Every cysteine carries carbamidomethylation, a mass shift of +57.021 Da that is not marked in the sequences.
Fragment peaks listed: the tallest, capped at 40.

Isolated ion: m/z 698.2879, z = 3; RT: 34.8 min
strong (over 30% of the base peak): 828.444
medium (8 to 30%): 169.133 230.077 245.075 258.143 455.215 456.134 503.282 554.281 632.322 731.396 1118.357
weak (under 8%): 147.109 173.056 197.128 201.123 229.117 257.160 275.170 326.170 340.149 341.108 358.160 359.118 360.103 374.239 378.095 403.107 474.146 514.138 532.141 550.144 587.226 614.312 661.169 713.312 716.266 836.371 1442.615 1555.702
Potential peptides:
- GGDEDLEGDDDM[Oxidation]PVEEVQK, 0.99
Elemental formula: C83H129N21O40S
Share of listed intensity explained: 91%
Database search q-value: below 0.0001
Source protein: RWD domain-containing protein (SMACR_04245, A0A8S8ZSG6)
Fragment annotation: 169.133 internal PV-CO, 173.056 internal GD, 197.128 internal PV, 201.123 internal DL-CO, 229.117 internal DL, 230.077 b3, 245.075 internal DE, 257.160 y2-H2O, 258.143 y2-NH3, 275.170 y2, 326.170 internal PVE, 340.149 internal EDL-H2O, 341.108 b4-H2O, 358.160 internal EDL, 359.118 b4, 360.103 internal DED, 374.239 y3, 378.095 internal DDM[Oxidation], 403.107 internal GDDD, 455.215 internal PVEE, 456.134 b5-H2O, 474.146 b5, 503.282 y4, 554.281 internal PVEEV, 587.226 b6, 614.312 y5-H2O, 632.322 y5, 716.266 b7, 731.396 y6, 828.444 y7, 1118.357 b11, 1442.615 y13-CH4SO, 1555.702 y14-CH4SO

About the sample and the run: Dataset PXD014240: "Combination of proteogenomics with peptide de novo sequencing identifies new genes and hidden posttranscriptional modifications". Material from Sordaria macrospora was analysed. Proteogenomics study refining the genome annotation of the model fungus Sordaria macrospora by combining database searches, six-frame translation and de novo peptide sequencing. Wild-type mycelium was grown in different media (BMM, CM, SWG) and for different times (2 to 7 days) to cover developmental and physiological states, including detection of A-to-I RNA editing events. Sample conditions: strain: R19027 (wild type); genotype: wild type; genome: PRJNA391581; material: mycelium; time: 7 days; medium: BMM liquid medium; method: trypsin digestion, pH 8. Digested with trypsin.